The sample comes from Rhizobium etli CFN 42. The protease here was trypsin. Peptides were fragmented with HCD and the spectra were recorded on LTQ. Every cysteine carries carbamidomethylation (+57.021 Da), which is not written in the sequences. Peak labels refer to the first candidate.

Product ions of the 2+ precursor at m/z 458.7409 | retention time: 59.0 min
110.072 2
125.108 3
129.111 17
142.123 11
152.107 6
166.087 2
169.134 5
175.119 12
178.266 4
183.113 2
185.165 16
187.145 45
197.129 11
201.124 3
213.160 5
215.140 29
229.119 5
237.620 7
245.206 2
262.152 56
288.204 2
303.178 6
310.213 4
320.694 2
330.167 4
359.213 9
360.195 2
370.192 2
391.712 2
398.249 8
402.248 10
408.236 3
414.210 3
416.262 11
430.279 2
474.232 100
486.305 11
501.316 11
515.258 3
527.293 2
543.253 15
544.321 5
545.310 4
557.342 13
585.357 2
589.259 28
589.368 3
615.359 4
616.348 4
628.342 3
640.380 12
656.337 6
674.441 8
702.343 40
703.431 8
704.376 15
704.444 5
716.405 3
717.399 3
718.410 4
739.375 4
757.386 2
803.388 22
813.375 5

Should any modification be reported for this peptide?
Modifications to report: none.

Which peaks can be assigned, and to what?
y1 175.119
y2 262.152
y4 474.232
y4^2 237.620
y5 589.259
y6 702.343
y7 803.388
b2 215.140
b2-H2O 197.129
b3-H2O 310.213
a2 187.145
internal ID-CO 201.124
internal ID 229.119
internal TID 330.167

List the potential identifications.
  LTIDPDSR, probability 99%